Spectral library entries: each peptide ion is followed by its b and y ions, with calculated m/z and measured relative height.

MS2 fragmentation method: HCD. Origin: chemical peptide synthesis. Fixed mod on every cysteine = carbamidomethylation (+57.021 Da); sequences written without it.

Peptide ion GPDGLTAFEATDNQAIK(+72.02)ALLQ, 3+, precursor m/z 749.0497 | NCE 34
m/z: 147.076; Int: 100 y(1)
m/z: 155.081; Int: 14 b(2)
m/z: 260.160; Int: 43 y(2)
m/z: 270.108; Int: 8 b(3)
m/z: 440.214; Int: 23 b(5)
m/z: 541.262; Int: 13 b(6)
m/z: 612.299; Int: 18 b(7)
m/z: 888.410; Int: 19 b(9)
m/z: 959.447; Int: 11 b(10)
m/z: 1175.521; Int: 14 b(12)
m/z: 1488.660; Int: 9 b(15)

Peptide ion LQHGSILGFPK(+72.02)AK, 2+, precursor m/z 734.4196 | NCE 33
m/z: 147.113; Int: 34 y(1)
m/z: 218.150; Int: 16 y(2)
m/z: 242.150; Int: 12 b(2)
m/z: 379.209; Int: 27 b(3)
m/z: 418.266; Int: 8 y(3)
m/z: 436.230; Int: 5 b(4)
m/z: 515.319; Int: 100 y(4)
m/z: 523.262; Int: 11 b(5)
m/z: 613.848; Int: 94 y(11)++
m/z: 636.346; Int: 16 b(6)
m/z: 662.387; Int: 13 y(5)
m/z: 719.409; Int: 43 y(6)
m/z: 749.430; Int: 9 b(7)
m/z: 806.452; Int: 8 b(8)
m/z: 832.493; Int: 35 y(7)
m/z: 945.577; Int: 11 y(8)
m/z: 953.520; Int: 20 b(9)
m/z: 1032.609; Int: 24 y(9)
m/z: 1089.630; Int: 67 y(10)
m/z: 1226.689; Int: 31 y(11)
m/z: 1250.689; Int: 3 b(11)
m/z: 1321.726; Int: 2 b(12)

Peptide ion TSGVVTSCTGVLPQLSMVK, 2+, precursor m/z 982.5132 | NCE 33
m/z: 147.113; Int: 5 y(1)
m/z: 189.087; Int: 6 b(2)
m/z: 246.108; Int: 26 b(3)
m/z: 246.181; Int: 4 y(2)
m/z: 345.177; Int: 34 b(4)
m/z: 377.222; Int: 5 y(3)
m/z: 444.245; Int: 12 b(5)
m/z: 464.254; Int: 15 y(4)
m/z: 545.293; Int: 3 b(6)
m/z: 577.338; Int: 10 y(5)
m/z: 632.325; Int: 1 b(7)
m/z: 666.854; Int: 1 y(12)++
m/z: 705.396; Int: 3 y(6)
m/z: 792.356; Int: 1 b(8)
m/z: 802.449; Int: 100 y(7)
m/z: 915.533; Int: 32 y(8)
m/z: 950.425; Int: 2 b(10)
m/z: 1014.602; Int: 6 y(9)
m/z: 1049.493; Int: 2 b(11)
m/z: 1071.623; Int: 23 y(10)
m/z: 1162.577; Int: 2 b(12)
m/z: 1172.671; Int: 20 y(11)
m/z: 1332.701; Int: 17 y(12)
m/z: 1419.733; Int: 26 y(13)
m/z: 1520.781; Int: 33 y(14)
m/z: 1619.849; Int: 12 y(15)

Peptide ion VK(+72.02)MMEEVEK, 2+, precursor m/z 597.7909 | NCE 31
m/z: 147.113; Int: 62 y(1)
m/z: 276.155; Int: 13 y(2)
m/z: 300.192; Int: 63 b(2)
m/z: 375.224; Int: 13 y(3)
m/z: 382.678; Int: 1 y(6)++
m/z: 410.683; Int: 1 b(6)++
m/z: 431.232; Int: 14 b(3)
m/z: 448.199; Int: 5 y(7)++
m/z: 504.266; Int: 11 y(4)
m/z: 548.257; Int: 20 y(8)++
m/z: 562.273; Int: 2 b(4)
m/z: 633.309; Int: 11 y(5)
m/z: 691.315; Int: 4 b(5)
m/z: 764.349; Int: 35 y(6)
m/z: 820.358; Int: 4 b(6)
m/z: 895.390; Int: 100 y(7)
m/z: 1048.469; Int: 1 b(8)
m/z: 1095.506; Int: 25 y(8)

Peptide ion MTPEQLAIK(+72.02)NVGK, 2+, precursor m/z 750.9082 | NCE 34
m/z: 147.113; Int: 11 y(1)
m/z: 204.134; Int: 36 y(2)
m/z: 233.095; Int: 20 b(2)
m/z: 303.203; Int: 16 y(3)
m/z: 417.246; Int: 43 y(4)
m/z: 459.191; Int: 2 b(4)
m/z: 521.816; Int: 2 y(9)++
m/z: 617.362; Int: 80 y(5)
m/z: 634.864; Int: 50 y(11)++
m/z: 685.388; Int: 5 y(12)++
m/z: 700.333; Int: 2 b(6)
m/z: 730.446; Int: 55 y(6)
m/z: 771.371; Int: 2 b(7)
m/z: 801.483; Int: 100 y(7)
m/z: 914.567; Int: 61 y(8)
m/z: 1042.625; Int: 52 y(9)
m/z: 1171.668; Int: 27 y(10)
m/z: 1268.721; Int: 38 y(11)
m/z: 1369.769; Int: 2 y(12)